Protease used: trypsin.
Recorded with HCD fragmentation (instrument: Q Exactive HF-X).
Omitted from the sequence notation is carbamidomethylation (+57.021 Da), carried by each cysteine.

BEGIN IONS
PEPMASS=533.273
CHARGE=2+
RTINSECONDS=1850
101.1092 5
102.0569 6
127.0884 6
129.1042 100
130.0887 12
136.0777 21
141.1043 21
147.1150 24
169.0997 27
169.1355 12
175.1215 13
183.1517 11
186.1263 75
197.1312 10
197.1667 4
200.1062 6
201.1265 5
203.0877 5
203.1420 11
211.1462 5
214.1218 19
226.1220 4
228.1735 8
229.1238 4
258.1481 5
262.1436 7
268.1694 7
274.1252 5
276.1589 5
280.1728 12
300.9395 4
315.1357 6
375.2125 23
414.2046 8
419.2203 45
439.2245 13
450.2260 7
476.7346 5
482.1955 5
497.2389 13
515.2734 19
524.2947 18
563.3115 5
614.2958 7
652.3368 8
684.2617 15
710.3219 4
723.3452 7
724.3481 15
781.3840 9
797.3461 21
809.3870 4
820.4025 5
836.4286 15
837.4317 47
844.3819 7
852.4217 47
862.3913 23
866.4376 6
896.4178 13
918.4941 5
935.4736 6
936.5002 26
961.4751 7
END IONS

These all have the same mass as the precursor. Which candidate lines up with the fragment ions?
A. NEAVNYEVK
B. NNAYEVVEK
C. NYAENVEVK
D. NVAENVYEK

D: NVAENVYEK. Matched b and y fragment ions: 4 for A, 4 for B, 1 for C and 8 for D.

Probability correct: 99%
Matched peaks:
101.11 immonium K
102.06 immonium E
129.10 y1-H2O
130.09 y1-NH3
136.08 immonium Y
147.12 y1
186.13 a2
214.12 b2
258.15 y2-H2O
276.16 y2
315.14 internal-AEN
414.20 b4
439.22 y3
652.34 y5
781.38 y6
852.42 y7